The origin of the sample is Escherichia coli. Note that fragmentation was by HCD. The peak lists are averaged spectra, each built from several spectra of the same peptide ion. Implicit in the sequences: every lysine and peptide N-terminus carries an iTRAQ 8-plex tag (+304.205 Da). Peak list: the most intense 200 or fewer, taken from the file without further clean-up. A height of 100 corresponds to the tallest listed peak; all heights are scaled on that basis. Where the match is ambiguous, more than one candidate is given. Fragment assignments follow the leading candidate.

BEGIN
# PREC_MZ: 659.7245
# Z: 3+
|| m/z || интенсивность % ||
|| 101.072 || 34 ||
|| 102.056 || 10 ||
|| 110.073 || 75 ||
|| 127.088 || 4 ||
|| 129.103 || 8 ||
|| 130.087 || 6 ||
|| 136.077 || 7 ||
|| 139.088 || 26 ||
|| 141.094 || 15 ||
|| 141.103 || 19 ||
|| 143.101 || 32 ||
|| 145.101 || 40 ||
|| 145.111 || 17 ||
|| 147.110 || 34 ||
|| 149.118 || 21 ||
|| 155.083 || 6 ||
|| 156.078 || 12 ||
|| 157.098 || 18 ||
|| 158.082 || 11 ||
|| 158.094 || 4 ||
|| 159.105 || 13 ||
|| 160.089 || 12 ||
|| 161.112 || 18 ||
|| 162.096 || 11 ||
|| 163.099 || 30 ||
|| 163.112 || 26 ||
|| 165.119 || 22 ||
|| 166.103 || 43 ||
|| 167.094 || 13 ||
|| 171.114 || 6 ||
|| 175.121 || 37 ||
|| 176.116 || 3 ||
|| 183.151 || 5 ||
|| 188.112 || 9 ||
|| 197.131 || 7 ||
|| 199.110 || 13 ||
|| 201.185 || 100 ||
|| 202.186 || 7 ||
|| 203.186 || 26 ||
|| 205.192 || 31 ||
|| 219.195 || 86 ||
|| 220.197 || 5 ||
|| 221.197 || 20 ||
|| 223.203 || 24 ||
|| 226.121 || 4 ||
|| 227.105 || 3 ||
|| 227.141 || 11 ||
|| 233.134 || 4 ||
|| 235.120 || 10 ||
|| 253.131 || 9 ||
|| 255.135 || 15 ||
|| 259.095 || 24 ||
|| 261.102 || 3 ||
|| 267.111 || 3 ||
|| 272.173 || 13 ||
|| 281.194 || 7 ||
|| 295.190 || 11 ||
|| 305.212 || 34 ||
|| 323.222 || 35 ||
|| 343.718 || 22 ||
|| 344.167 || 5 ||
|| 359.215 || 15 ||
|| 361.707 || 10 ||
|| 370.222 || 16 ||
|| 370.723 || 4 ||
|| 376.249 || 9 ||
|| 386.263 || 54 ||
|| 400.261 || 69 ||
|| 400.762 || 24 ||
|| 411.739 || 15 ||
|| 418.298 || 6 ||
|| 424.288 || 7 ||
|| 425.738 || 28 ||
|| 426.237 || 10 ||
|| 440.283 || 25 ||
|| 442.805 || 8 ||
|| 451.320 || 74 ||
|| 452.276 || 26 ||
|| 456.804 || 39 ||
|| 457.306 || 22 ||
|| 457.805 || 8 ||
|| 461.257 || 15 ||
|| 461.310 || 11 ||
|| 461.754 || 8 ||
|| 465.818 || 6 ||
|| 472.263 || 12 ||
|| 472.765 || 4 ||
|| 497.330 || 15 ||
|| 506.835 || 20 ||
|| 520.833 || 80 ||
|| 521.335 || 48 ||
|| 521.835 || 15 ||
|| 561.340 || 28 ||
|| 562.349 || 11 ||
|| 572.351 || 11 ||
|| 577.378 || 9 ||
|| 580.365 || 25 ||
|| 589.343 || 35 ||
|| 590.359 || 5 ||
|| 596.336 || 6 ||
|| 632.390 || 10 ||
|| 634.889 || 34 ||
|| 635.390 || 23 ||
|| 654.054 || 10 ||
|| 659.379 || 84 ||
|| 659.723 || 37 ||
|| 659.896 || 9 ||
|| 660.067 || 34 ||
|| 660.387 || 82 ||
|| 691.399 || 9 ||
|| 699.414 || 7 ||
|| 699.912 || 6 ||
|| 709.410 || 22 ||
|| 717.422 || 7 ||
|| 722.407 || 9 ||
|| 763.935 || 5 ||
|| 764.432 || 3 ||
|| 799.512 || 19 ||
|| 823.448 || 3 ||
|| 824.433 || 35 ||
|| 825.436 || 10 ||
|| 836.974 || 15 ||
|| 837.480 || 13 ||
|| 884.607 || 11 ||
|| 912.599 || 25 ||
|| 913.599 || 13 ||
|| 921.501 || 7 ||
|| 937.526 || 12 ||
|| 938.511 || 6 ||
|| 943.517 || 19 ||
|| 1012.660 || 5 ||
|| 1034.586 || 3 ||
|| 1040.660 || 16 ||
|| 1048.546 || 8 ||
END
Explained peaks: y(1) +K = 451.320 | y(2) +E = 580.365 | y(3) +E = 709.410 | y(4) +D = 824.433 | y(5) +I = 937.526 | b(1) +R = 461.310 | b(2)++ +Q = 295.190 | b(3)++ +P = 343.718 | b(4) +L = 799.512 | b(4)++ = 400.261 | b(5) +L = 912.599 | b(5)++ = 456.804 | b(6) +Q = 1040.660 | b(6)++ = 520.833 | b(7)++ +I = 577.378 | b(8)++ +D = 634.889 | b(9)++ +E = 699.414 | b(10)++ +E = 763.935 | y(2)-H2O = 562.349 | y(3)-H2O = 691.399 | y(6)-NH3 = 1048.546 | b(2)-NH3 = 572.351 | a(5) = 884.607 | a(6) = 1012.660 | parent-NH3+++ = 654.054 | parent+++ = 659.723 | imm. Q = 101.072 | imm. E = 102.056 | whole tag = 305.212 | b(4)++ isotope = 400.762 | b(5)++ isotope = 457.306 | b(5)++ 2nd isotope = 457.805 | b(6)++ isotope = 521.335 | b(6)++ 2nd isotope = 521.835 | b(8)++ isotope = 635.390 | parent+++ isotope = 660.067 | b(9)++ isotope = 699.912 | b(10)++ isotope = 764.432 | y(4) isotope = 825.436 | b(5) isotope = 913.599
Suggested sequence: RQPLLQIDEEK, confident
Mods: only the fixed ones
Elemental formula: C73[13C]14H149N23[15N]2O26
Bonds covered: 10 of 10
From protein: Bis(5'-nucleosyl)-tetraphosphatase [symmetrical] (apaH, P05637)
Organism: Escherichia coli
Residues whose order the peaks leave open: none